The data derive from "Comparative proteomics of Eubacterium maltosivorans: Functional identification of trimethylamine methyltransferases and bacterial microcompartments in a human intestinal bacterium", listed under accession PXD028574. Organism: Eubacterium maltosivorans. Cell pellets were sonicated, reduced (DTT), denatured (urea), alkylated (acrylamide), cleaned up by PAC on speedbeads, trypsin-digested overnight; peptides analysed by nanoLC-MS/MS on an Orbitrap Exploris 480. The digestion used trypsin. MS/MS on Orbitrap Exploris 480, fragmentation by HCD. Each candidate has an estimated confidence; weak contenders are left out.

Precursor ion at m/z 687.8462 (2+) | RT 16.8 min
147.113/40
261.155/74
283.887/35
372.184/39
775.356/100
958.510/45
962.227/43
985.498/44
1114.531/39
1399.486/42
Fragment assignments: 147.113 y1 +K; 261.155 y3 +GG; 775.356 b7; 985.498 b9 +PI; 1114.531 b10 +E; 372.184 y4-H2O
Suggested sequence: GRIMGMEPIEGGK
Probability correct: 90%
Modifications: none | Molecular formula: C57H99N17O18S2 | Monoisotopic mass: 1373.6795 Da | Intensity explained: 67% | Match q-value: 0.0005 | Protein: Elongation factor G (fusA, A0A4P9CBN8) | Location: 624-636 | Species: Eubacterium maltosivorans | Measured neutral mass: 1373.678 Da | Order not shown by the fragments: G1-E7, P8-I9